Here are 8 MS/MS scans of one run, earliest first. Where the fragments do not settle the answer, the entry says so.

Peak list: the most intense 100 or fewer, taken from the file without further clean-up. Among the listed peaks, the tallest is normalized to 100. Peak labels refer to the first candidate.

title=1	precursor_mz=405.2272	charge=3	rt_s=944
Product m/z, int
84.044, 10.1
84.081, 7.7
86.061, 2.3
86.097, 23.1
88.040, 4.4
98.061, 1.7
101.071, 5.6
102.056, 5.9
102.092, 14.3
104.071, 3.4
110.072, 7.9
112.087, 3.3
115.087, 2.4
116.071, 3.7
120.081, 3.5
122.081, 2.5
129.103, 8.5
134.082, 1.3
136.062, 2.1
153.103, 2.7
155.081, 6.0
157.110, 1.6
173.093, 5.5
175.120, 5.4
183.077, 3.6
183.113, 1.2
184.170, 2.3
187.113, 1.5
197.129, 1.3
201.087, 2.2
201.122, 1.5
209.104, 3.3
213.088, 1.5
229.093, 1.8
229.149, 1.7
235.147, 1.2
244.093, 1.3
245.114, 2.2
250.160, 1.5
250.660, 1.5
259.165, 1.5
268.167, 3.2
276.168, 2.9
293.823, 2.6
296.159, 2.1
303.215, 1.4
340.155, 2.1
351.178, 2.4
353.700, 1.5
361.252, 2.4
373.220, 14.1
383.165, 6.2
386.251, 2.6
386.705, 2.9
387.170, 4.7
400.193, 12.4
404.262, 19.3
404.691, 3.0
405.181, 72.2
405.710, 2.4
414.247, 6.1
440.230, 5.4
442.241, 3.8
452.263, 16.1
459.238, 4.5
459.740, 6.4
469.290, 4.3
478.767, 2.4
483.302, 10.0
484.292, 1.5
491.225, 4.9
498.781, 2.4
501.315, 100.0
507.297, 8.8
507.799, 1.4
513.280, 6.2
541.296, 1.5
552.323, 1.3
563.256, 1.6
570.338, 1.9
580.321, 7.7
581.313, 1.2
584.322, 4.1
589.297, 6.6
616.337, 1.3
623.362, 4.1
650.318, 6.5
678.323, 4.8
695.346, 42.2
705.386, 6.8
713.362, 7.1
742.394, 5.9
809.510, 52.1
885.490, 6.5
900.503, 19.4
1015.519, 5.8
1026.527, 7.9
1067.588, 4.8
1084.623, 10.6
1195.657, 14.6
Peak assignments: {"84.044": "immonium E-H2O", "84.081": "immonium K-NH3", "86.097": "immonium L/I", "88.040": "immonium D", "101.071": "immonium Q", "102.056": "a1", "112.087": "immonium R-NH3", "129.103": "y1-H2O", "173.093": "a2", "183.077": "b2-H2O", "201.087": "b2", "213.088": "int DP", "244.093": "int QD", "296.159": "b3-H2O", "303.215": "y2", "386.251": "y3-H2O", "400.193": "int RQD", "442.241": "y7-NH3²⁺", "452.263": "b4-H2O", "469.290": "int AIRQ", "483.302": "y4-H2O", "484.292": "y4-NH3", "498.781": "y8-NH3²⁺", "501.315": "y4", "507.297": "y8²⁺", "507.799": "y8²⁺+i", "513.280": "int IRQD", "580.321": "b5-H2O", "616.337": "y5", "695.346": "b6-H2O", "713.362": "b6", "900.503": "y7", "1067.588": "y9-NH3", "1084.623": "y9"}
Proposed peptide: EAIRQDPTRK (99%)
Calculated monoisotopic mass: 1212.6575 Da; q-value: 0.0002; Protein: Mitogen-activated protein kinase kinase kinase kinase 4 (MAP4K4, O95819); Taxon: Homo sapiens

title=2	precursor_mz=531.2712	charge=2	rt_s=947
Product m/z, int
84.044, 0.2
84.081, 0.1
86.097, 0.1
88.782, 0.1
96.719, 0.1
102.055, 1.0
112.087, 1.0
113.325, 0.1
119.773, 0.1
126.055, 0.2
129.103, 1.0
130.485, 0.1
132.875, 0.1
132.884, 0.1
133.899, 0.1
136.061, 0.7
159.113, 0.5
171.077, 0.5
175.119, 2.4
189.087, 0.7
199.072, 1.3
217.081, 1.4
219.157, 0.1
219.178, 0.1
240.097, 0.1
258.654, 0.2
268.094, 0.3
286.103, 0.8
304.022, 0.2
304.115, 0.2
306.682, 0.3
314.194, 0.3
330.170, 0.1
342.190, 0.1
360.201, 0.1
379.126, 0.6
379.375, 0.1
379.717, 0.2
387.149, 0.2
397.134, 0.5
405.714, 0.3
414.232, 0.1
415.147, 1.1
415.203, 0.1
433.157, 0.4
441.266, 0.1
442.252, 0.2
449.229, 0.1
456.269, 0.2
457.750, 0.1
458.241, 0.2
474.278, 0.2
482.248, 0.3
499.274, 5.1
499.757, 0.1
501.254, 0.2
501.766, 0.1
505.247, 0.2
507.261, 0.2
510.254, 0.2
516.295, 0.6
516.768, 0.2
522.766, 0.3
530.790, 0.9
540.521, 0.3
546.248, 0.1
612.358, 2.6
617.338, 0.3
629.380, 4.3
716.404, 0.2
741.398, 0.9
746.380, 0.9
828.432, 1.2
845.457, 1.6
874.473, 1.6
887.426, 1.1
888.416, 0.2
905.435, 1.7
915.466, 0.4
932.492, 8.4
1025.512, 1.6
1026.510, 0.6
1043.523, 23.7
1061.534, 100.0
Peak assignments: {"84.044": "immonium E-H2O", "86.097": "immonium L/I", "102.055": "a1", "112.087": "immonium R-NH3", "175.119": "y1", "189.087": "a2", "199.072": "b2-H2O", "217.081": "b2", "258.654": "y4²⁺", "286.103": "b3-H2O", "304.115": "b3", "306.682": "y5-NH3²⁺", "314.194": "y2-NH3", "379.717": "y6²⁺", "414.232": "y7-H2O²⁺", "415.147": "b4-H2O", "433.157": "b4", "441.266": "y3-H2O", "442.252": "y3-NH3", "458.241": "y8-NH3²⁺", "499.274": "y4-NH3", "516.295": "y4", "612.358": "y5-NH3", "629.380": "y5", "741.398": "y6-NH3", "828.432": "y7-NH3", "845.457": "y7", "887.426": "b8", "915.466": "y8-NH3", "932.492": "y8", "1061.534": "precursor"}
Proposed peptide: ESSELGQRR (99%)
Calculated monoisotopic mass: 1060.5261 Da; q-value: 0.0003; Protein: Zinc finger matrin-type protein 3 (ZMAT3, Q9HA38); Taxon: Homo sapiens

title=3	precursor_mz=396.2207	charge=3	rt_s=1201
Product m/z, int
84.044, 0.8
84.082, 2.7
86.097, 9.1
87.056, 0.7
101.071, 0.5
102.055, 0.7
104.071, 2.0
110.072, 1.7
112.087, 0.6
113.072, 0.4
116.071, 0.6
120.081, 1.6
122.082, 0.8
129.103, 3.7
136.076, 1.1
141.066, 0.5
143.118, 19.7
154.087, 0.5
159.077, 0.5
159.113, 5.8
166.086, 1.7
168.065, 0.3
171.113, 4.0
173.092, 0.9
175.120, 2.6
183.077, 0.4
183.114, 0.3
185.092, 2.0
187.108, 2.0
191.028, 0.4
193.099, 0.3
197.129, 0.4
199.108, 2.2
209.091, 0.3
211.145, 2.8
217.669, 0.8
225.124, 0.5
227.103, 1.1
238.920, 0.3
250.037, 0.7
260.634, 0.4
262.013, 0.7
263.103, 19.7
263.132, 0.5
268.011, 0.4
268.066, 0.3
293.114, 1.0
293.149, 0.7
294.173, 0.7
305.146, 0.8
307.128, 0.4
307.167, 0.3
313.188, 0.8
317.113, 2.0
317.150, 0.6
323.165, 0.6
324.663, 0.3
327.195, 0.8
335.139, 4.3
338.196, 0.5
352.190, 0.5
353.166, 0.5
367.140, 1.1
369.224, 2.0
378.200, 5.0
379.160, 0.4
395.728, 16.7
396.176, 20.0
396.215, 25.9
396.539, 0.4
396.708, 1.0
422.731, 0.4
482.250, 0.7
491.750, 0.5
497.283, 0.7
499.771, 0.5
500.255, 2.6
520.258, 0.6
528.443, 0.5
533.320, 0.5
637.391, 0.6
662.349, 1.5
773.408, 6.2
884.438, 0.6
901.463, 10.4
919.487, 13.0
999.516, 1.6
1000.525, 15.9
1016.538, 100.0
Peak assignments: {"84.044": "immonium E-H2O", "86.097": "immonium L/I", "101.071": "immonium Q", "102.055": "immonium E", "110.072": "immonium H", "112.087": "immonium R-NH3", "143.118": "a2", "171.113": "b2", "175.120": "y1", "199.108": "int PE-CO", "209.091": "int PE-H2O", "211.145": "int LP", "227.103": "int PE", "307.167": "y7³⁺", "327.195": "y5²⁺", "369.224": "y3", "497.283": "y4", "499.771": "y8-H2O²⁺", "500.255": "y8-NH3²⁺", "773.408": "y6-NH3", "919.487": "y7", "999.516": "y8-NH3", "1016.538": "y8"}
Proposed peptide: GLPEHRQPPR (90%)
Calculated monoisotopic mass: 1185.6367 Da; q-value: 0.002; Protein: Protein sprouty homolog 2 (SPRY2, O43597); Taxon: Homo sapiens

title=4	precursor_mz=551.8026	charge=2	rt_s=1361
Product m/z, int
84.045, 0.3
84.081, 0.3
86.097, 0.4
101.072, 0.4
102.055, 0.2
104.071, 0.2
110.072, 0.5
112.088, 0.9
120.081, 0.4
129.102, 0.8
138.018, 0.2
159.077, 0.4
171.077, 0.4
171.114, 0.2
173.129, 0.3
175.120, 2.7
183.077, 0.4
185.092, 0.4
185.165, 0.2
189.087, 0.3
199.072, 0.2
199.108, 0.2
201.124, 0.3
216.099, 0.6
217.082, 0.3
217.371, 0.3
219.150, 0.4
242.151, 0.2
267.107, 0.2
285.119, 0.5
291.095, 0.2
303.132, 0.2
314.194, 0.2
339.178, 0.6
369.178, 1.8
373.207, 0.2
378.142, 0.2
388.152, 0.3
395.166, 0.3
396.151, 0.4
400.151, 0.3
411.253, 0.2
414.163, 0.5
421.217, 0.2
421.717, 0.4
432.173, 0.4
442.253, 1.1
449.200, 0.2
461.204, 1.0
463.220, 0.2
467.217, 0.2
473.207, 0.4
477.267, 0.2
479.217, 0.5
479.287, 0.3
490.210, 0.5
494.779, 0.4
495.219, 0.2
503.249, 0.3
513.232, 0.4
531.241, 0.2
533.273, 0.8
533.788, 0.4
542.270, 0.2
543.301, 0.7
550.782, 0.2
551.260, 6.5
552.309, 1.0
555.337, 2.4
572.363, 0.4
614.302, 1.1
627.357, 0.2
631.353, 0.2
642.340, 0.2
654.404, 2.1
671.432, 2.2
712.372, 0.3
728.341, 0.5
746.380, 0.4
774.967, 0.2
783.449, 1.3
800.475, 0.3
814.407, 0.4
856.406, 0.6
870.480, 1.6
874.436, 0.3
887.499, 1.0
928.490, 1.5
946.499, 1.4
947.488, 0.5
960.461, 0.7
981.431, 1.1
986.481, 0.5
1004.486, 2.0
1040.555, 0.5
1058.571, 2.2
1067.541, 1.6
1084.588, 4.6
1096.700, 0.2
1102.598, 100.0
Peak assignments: {"84.045": "immonium E-H2O", "86.097": "immonium L/I", "101.072": "immonium Q", "102.055": "immonium E", "112.088": "immonium R-NH3", "175.120": "y1", "216.099": "b3", "285.119": "b4-H2O", "303.132": "b4", "314.194": "y2-NH3", "414.163": "b5-H2O", "432.173": "b5", "442.253": "y3-NH3", "494.779": "y8²⁺", "503.249": "a6", "513.232": "b6-H2O", "531.241": "b6", "555.337": "y4-NH3", "572.363": "y4", "654.404": "y5-NH3", "671.432": "y5", "783.449": "y6-NH3", "800.475": "y6", "870.480": "y7-NH3", "887.499": "y7", "928.490": "b9", "1102.598": "precursor"}
Proposed peptide: GGTSEVIQRR (90%)
Calculated monoisotopic mass: 1101.5891 Da; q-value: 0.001; Protein: Paired amphipathic helix protein Sin3b (SIN3B, O75182); Taxon: Homo sapiens

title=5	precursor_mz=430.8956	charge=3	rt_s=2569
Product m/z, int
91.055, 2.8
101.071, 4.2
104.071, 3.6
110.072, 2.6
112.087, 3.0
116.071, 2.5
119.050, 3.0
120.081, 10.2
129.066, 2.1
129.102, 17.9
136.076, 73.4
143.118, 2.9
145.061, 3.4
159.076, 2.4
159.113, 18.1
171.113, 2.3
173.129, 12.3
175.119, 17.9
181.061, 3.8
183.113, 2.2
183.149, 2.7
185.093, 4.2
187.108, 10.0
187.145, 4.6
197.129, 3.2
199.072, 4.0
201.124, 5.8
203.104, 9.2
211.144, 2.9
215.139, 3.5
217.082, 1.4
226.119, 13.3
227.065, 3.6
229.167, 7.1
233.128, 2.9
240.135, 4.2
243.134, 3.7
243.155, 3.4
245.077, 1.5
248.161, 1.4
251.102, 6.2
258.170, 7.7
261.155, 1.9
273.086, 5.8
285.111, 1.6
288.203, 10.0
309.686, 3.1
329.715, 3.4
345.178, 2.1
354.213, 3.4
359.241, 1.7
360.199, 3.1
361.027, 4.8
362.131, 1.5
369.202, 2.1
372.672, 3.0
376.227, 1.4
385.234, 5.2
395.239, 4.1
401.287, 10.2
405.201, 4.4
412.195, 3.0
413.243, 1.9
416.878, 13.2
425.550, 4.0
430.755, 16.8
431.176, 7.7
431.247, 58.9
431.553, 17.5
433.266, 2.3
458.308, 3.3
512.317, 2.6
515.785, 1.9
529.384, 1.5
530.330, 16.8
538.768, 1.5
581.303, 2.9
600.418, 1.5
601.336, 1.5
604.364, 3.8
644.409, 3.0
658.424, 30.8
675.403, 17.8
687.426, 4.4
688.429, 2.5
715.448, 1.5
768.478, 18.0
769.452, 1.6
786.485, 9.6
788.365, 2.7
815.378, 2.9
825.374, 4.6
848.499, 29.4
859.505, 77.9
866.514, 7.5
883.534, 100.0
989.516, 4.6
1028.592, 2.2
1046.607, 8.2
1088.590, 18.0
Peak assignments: {"101.071": "immonium Q", "112.087": "immonium R-NH3", "136.076": "immonium Y", "175.119": "y1", "215.139": "int EI-CO", "217.082": "a2", "226.119": "int PQ", "227.065": "b2-H2O", "243.134": "int EI", "245.077": "b2", "288.203": "y2", "329.715": "y5²⁺", "354.213": "int PQK", "385.234": "y6-NH3²⁺", "401.287": "y3", "433.266": "y7-H2O²⁺", "512.317": "y4-H2O", "530.330": "y4", "658.424": "y5", "768.478": "y6-H2O", "769.452": "y6-NH3", "786.485": "y6", "866.514": "y7-NH3", "883.534": "y7", "1028.592": "y8-H2O", "1046.607": "y8"}
Proposed peptide: EDYPQKEILR (99%)
Calculated monoisotopic mass: 1289.6616 Da; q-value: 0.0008; Protein: Beta-citrylglutamate synthase B (RIMKLB, Q9ULI2); Taxon: Homo sapiens
Apparently also in the isolation window: SGASVVAIR, charge 2, m/z 430.25; its peaks: b2 145.061, y3 359.241, y4 458.308, y6 644.409, y7 715.448

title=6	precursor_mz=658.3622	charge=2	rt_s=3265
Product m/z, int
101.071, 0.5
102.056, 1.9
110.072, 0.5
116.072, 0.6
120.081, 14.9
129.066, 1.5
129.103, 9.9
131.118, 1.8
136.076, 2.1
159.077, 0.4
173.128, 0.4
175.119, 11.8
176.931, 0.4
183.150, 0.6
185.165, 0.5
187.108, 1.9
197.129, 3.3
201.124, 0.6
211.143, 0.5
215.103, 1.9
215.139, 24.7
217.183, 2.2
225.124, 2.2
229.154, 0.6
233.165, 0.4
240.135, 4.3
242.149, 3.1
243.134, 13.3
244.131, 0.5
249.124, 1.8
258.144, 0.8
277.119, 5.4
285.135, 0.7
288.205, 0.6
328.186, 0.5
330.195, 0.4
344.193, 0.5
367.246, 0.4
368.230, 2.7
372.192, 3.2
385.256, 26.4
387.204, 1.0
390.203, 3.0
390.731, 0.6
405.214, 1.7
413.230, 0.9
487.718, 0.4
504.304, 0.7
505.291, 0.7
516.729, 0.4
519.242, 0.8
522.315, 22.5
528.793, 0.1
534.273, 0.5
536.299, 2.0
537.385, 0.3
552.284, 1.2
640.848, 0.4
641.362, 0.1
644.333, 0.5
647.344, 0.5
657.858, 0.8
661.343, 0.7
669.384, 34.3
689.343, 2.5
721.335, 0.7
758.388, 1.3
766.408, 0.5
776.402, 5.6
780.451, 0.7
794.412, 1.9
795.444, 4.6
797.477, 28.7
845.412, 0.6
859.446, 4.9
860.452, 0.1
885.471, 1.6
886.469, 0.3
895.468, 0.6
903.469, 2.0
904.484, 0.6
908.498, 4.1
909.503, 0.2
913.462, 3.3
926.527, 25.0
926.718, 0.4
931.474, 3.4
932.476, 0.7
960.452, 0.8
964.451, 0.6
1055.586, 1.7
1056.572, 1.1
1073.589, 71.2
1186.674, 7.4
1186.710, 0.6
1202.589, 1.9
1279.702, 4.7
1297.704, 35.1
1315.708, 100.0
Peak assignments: {"102.056": "a1", "110.072": "immonium H", "120.081": "immonium F", "175.119": "y1", "183.150": "int PI-CO", "211.143": "int PI", "215.139": "a2", "225.124": "b2-H2O", "240.135": "int EK-H2O", "243.134": "b2", "249.124": "int FE-CO", "258.144": "int EK", "277.119": "int FE", "285.135": "int FH", "288.205": "y2", "367.246": "y3-H2O", "368.230": "y3-NH3", "372.192": "b3-H2O", "385.256": "y3", "387.204": "int FEK-H2O", "390.203": "b3", "390.731": "y6-NH3²⁺", "405.214": "int FEK", "413.230": "int KFH", "504.304": "y4-H2O", "505.291": "y4-NH3", "519.242": "b4", "522.315": "y4", "552.284": "int FEKF", "647.344": "b5", "669.384": "y5", "776.402": "b6-H2O", "780.451": "y6-NH3", "794.412": "b6", "797.477": "y6", "903.469": "a7", "913.462": "b7-H2O", "926.527": "y7", "931.474": "b7", "932.476": "b7+i", "1055.586": "y8-H2O", "1056.572": "y8-NH3", "1073.589": "y8", "1186.674": "y9"}
Proposed peptide: EIFEKFHPIR (99%)
Calculated monoisotopic mass: 1314.7085 Da; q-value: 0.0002; Protein: NADH dehydrogenase [ubiquinone] 1 subunit C2 (NDUFC2, O95298); Taxon: Homo sapiens

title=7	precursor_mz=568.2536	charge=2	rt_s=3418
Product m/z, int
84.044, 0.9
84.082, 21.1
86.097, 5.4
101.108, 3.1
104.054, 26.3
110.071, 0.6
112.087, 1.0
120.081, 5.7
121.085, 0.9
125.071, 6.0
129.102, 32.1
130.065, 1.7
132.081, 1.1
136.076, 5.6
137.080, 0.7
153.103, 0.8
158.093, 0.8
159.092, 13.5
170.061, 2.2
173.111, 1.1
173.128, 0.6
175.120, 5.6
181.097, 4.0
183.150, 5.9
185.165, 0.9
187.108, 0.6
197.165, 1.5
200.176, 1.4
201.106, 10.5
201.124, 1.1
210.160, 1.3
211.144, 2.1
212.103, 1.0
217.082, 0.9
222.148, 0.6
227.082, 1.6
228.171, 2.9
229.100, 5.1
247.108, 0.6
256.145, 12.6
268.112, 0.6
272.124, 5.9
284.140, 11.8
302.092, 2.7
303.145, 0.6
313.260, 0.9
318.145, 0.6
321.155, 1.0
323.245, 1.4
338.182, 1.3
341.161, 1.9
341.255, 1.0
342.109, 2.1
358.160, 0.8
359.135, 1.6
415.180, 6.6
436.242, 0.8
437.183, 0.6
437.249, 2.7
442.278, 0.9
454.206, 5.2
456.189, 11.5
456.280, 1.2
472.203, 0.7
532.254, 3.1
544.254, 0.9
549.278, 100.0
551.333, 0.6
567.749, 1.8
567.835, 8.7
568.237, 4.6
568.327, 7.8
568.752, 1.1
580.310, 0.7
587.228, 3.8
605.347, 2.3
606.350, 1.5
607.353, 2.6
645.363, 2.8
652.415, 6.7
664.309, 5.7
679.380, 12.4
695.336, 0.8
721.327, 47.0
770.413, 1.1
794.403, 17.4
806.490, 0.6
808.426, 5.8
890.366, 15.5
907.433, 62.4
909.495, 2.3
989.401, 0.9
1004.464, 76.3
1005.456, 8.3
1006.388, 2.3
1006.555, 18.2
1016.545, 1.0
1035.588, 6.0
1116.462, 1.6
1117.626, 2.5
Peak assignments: {"104.054": "immonium M", "112.087": "immonium R-NH3", "136.076": "immonium Y", "137.080": "immonium Y+i", "158.093": "y1-NH3", "159.092": "immonium W", "175.120": "y1", "201.106": "a2", "212.103": "int PN", "229.100": "b2", "256.145": "int PW-CO", "284.140": "int PW", "321.155": "y2-NH3", "338.182": "y2", "341.161": "int PWG", "359.135": "int WGD", "415.180": "b3", "454.206": "y7²⁺", "456.189": "int PWGD", "472.203": "b4", "532.254": "y4-NH3", "549.278": "y4", "587.228": "b5", "664.309": "y5", "721.327": "y6", "1004.464": "y8"}
Proposed peptide: MPWGDPNYR (99%)
Calculated monoisotopic mass: 1134.4917 Da; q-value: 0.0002; Protein: E3 ubiquitin-protein ligase RNF114 (RNF114, Q9Y508); Taxon: Homo sapiens
Apparently also in the isolation window: KVIDEIYRV, charge 2, m/z 567.83; its peaks: b2 228.171, b3 341.255, y3 437.249, b4 456.280, y5 679.380, y6 794.403, y8 1006.555

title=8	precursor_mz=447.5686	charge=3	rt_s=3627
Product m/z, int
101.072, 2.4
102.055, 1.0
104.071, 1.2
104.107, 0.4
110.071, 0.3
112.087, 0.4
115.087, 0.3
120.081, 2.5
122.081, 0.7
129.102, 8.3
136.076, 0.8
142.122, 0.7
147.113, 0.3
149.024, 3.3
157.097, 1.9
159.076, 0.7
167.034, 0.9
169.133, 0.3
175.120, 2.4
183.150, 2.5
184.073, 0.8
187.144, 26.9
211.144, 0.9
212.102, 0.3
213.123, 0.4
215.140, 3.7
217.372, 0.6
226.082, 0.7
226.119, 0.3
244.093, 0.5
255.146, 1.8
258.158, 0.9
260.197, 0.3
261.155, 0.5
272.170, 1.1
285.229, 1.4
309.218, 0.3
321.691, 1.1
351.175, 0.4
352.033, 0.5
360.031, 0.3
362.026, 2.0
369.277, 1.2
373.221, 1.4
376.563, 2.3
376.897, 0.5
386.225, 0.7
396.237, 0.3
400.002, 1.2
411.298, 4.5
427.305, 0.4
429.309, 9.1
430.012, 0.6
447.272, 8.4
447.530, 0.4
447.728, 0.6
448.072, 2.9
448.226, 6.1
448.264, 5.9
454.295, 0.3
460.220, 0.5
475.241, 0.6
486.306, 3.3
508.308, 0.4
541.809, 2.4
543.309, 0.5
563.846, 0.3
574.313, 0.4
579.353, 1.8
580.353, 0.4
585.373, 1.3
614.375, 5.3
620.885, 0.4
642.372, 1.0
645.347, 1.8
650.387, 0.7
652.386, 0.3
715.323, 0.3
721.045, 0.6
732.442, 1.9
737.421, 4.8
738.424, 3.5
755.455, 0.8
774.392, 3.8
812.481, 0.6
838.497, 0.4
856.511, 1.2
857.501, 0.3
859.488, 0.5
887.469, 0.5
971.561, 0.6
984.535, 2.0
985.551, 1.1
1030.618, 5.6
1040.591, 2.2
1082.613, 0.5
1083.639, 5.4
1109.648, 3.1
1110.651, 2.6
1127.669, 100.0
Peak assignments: {"102.055": "a1", "110.071": "immonium H", "112.087": "immonium R-NH3", "136.076": "immonium Y", "175.120": "y1", "226.082": "b2-H2O", "244.093": "b2", "475.241": "y3", "574.313": "y4", "645.347": "y5", "774.392": "y6", "887.469": "y7", "984.535": "y8"}
Proposed peptide: ENLPIEAVYHR (70%)

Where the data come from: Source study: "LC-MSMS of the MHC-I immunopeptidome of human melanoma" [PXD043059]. The sample is from Homo sapiens. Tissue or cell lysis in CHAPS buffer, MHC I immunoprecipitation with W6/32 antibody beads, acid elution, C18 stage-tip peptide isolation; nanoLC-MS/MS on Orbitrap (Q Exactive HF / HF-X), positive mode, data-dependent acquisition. Recorded for this sample: extract: MHC class I immunoprecipitated peptides. Measurement was carried out with no protease digestion.